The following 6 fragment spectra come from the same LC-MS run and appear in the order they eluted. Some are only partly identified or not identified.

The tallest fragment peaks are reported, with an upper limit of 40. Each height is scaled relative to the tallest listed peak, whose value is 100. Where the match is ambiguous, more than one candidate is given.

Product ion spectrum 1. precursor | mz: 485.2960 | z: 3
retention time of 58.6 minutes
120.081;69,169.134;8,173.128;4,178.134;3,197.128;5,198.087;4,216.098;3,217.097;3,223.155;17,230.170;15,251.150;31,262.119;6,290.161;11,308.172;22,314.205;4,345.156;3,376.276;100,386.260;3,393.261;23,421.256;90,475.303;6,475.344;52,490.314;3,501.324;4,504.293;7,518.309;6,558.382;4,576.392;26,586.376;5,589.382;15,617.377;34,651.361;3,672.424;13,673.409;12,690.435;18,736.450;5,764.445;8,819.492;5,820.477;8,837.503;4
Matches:
#1 HLGLPVFNTVK(+229.16) (prob. 0.99)
Assignments:
- y1, 376.276
- b4, 421.256
- imm F, 120.081
- y2, 475.344
- b6, 617.377
- b2, 251.150
- y3, 576.392
- a4, 393.261
- b3, 308.172
- y4, 690.435
- a2, 223.155
- whole tag, 230.170
- a6, 589.382
- y4-H2O, 672.424
- y4-NH3, 673.409
- b3-H2O, 290.161
- y5-NH3, 820.477
- b7, 764.445
- internal-PV-CO, 169.134
- internal-FN, 262.119
- b5, 518.309
- y5-H2O, 819.492
- a7, 736.450
- internal-PV, 197.128
- y5, 837.503
- y3-H2O, 558.382
- internal-NT-H2O, 198.087
- a5, 490.314
- internal-NT, 216.098

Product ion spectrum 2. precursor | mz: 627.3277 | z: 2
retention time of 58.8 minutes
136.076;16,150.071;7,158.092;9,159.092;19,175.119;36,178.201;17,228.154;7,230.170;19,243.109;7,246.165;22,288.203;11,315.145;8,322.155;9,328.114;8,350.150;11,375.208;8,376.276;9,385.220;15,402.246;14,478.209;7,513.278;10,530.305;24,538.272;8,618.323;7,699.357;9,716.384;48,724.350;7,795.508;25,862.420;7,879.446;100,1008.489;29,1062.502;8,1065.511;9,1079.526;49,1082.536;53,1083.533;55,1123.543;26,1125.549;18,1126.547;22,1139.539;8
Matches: unidentified

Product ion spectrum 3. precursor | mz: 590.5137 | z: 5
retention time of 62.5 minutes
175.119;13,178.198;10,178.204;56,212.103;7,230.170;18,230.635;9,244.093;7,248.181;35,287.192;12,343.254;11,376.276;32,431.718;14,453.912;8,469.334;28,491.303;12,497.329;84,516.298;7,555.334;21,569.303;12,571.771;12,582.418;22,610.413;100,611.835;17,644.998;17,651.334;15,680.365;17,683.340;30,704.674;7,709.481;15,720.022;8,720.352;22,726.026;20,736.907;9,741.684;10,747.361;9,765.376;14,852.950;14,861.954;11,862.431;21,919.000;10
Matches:
#1 (+229.16)-LPDDRGPLEHLYSLHIPNC(+57.02)DK(+229.16) via the M+1 peak (prob. 0.90)
Assignments:
- y1, 376.276
- y5, 862.431
- b3, 555.334
- whole tag, 230.170
- b9^2, 611.835
- b10^2, 680.365
- y3, 651.334
- b13-H2O^2, 852.950
- y4, 765.376
- y5^2, 431.718
- y2, 491.303
- b13^2, 861.954
- b1, 343.254
- y4-H2O, 747.361
- b11^2, 736.907
- b10^3, 453.912

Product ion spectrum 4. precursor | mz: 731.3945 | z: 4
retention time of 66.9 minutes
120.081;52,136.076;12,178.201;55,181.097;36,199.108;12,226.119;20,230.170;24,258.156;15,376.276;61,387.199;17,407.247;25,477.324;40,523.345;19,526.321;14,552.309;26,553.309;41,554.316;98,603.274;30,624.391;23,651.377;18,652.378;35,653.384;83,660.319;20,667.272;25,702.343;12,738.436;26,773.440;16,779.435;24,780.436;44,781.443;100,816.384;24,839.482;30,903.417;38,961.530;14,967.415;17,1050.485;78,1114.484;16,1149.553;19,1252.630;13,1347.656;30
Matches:
#1 LAGTVYLDHAGATLFPQSQLTNFTK(+229.16) (prob. 0.60)
Assignments:
- y1, 376.276
- imm F, 120.081
- y2, 477.324
- y5, 839.482
- y4, 738.436
- whole tag, 230.170
- y3, 624.391
- b13-H2O, 1252.630
- imm Y, 136.076

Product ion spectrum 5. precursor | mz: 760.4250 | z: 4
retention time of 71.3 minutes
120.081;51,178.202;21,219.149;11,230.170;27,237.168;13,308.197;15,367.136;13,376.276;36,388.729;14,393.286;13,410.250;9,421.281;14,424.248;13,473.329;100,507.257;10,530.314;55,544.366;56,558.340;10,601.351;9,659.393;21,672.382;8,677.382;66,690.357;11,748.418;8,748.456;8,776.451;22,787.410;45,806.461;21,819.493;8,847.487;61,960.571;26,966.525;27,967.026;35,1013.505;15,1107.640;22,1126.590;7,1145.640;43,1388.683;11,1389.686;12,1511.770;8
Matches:
#1 K(+229.16)GDFVALFPPLIHNDPEIFDAPK(+229.16) (prob. 0.90)
#2 (+229.16)-KGDFVALFPPLIHNDPEIFDAPK(+229.16) (prob. 0.05)
Assignments, taking the likeliest candidate:
- y2, 473.329
- b4, 677.382
- b6, 847.487
- y3, 544.366
- b3, 530.314
- imm F, 120.081
- y8, 1145.640
- y1, 376.276
- y15^2 13C, 967.026
- y15^2, 966.525
- whole tag, 230.170
- b7, 960.571
- b5, 776.451
- b8, 1107.640
- y4, 659.393
- y5, 806.461
- internal-PPL, 308.197
- internal-PPLI, 421.281
- b5^2, 388.729
- internal-HND, 367.136
- b6^2, 424.248
- y2^2, 237.168
- internal-PLIHND, 690.357
- internal-PPLIH, 558.340
- a5, 748.456
- internal-PPLIHN, 672.382
- a6, 819.493
- y11, 1511.770

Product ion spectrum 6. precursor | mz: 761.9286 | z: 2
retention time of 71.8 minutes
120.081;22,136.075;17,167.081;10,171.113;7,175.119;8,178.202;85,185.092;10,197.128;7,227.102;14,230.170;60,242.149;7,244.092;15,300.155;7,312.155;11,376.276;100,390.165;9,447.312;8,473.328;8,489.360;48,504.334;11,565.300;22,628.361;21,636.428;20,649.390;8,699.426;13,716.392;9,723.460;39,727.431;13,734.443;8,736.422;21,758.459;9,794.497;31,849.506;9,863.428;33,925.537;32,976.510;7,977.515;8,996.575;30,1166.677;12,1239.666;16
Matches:
#1 GGELGLAMASFLK(+229.16) (prob. 0.99)
Assignments:
- y1, 376.276
- whole tag, 230.170
- y2, 489.360
- y4, 723.460
- y6, 925.537
- y5, 794.497
- y7, 996.575
- imm F, 120.081
- y3, 636.428
- b3, 244.092
- y9, 1166.677
- internal-GLA, 242.149
- internal-LG, 171.113
- internal-GEL, 300.155

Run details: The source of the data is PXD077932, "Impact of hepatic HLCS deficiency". Sample source (organism): Mus musculus. Conditions of this sample: run type: fraction series; material: liver; genotype: Hlcs floxed; time: 24 h fasted; tmt mix: eGFP-injected control and iCre-injected Hlcs liver knockout; fraction: 9. The enzyme used for digestion was trypsin. These are HCD spectra acquired on Orbitrap Fusion Lumos.